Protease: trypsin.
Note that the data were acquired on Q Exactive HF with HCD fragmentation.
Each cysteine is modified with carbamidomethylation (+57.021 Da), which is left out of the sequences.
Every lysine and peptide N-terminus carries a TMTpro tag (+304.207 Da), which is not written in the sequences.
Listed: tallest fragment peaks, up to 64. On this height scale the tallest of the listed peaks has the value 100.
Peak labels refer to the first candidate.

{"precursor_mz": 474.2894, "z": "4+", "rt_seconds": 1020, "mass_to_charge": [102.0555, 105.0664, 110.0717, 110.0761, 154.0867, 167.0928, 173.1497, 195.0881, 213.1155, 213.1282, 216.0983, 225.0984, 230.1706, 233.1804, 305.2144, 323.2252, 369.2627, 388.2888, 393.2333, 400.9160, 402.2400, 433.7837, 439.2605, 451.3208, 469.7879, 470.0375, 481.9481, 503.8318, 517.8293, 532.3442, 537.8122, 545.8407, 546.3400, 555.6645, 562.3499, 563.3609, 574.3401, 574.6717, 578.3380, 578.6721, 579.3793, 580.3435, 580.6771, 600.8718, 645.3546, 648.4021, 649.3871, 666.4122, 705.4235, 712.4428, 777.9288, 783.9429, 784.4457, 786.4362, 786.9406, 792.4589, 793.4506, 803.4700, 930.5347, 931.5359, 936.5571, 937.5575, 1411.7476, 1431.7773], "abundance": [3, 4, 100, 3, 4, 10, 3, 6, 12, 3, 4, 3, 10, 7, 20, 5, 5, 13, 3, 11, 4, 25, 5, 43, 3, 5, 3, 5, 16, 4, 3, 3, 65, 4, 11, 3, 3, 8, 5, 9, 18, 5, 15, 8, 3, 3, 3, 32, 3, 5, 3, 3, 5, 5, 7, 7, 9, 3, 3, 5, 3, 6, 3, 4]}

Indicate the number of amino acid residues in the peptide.
Number of residues: 9.

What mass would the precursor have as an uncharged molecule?
1893.128 Da, which is the difference m/z − 1.00728 multiplied by 4.

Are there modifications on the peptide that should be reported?
No modification to report.

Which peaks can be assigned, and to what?
imm. E = 102.0555, imm. H = 110.0717, internal GH-CO = 167.0928, internal GH = 195.0881, internal SQ = 216.0983, internal HS = 225.0984, whole tag = 305.2144, b1++ = 369.2627, y4-H2O++ = 393.2333, y4++ = 402.2400, b2++ = 433.7837, b7+++ = 439.2605, y1 = 451.3208, p-H2O++++ = 469.7879, p-NH3++++ = 470.0375, b8+++ = 481.9481, b4++ = 517.8293, b5++ = 546.3400, y2-NH3 = 562.3499, y2 = 579.3793, y3-H2O = 648.4021, y3-NH3 = 649.3871, y3 = 666.4122, y4 = 803.4700, y6 = 931.5359

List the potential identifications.
KEPAGHSQK (confidence 99%)

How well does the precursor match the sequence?
The error is +1.6 ppm, given a calculated m/z of 474.2886.

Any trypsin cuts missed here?
The sequence shows 1: after K1.

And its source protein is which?
Protein RRP5 homolog (PDCD11, Q14690), residues 620 to 628.

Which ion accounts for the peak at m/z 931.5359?
It is y6 at m/z 931.5359: the last 6 residues (AGHSQK), charge 1+.